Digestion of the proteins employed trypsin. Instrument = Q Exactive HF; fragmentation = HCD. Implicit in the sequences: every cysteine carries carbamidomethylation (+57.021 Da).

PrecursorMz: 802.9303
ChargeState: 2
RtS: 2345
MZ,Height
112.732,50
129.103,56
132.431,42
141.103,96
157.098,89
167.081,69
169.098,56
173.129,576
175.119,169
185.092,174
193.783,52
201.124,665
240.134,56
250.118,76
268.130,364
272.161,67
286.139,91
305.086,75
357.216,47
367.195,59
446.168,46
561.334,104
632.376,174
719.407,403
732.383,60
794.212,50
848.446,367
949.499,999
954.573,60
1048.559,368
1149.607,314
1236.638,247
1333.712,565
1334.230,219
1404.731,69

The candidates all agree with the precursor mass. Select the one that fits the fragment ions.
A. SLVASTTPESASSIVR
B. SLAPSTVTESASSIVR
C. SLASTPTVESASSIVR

Best fit: B
The b and y ion matches total 7 for A, 13 for B and 10 for C.

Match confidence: high, 99%
Peak assignments:
141.103 int. AP-CO
157.098 int. PS-CO
167.081 int. PS-H2O
169.098 int. AP
173.129 a2
175.119 y1
185.092 int. PS
201.124 b2
268.130 int. PST-H2O
272.161 b3
286.139 int. PST
561.334 y5
632.376 y6
719.407 y7
848.446 y8
949.499 y9
1048.559 y10
1149.607 y11
1236.638 y12
1333.712 y13
1404.731 y14